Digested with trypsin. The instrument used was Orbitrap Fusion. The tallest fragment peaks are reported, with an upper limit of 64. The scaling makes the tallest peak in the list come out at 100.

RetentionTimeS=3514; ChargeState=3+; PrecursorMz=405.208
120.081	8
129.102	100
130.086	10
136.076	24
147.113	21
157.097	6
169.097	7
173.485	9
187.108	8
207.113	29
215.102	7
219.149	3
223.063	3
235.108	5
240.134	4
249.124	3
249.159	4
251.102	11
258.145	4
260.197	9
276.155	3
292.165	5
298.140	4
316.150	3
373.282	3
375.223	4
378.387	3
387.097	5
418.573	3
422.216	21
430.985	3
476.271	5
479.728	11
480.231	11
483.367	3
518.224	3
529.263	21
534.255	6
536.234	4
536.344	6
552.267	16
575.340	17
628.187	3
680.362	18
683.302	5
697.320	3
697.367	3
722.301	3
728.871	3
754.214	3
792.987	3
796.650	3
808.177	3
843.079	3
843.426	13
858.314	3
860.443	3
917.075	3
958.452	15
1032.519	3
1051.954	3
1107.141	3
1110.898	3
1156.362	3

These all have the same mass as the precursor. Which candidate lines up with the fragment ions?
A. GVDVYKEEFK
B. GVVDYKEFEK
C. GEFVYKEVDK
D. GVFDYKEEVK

Best fit: B

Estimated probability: 0.99
Annotated peaks:
  120.081 immonium F
  129.102 a_2
  130.086 y_1-NH3
  136.076 immonium Y
  147.113 y_1
  157.097 b_2
  187.108 internal VD-CO
  215.102 internal VD
  258.145 y_2-H2O
  276.155 y_2
  292.165 internal YK
  422.216 y_6^2+
  479.728 y_7^2+
  480.231 y_7^2+ isotope
  529.263 y_8^2+
  534.255 b_5
  536.234 internal DYKE
  552.267 y_4
  680.362 y_5
  843.426 y_6
  958.452 y_7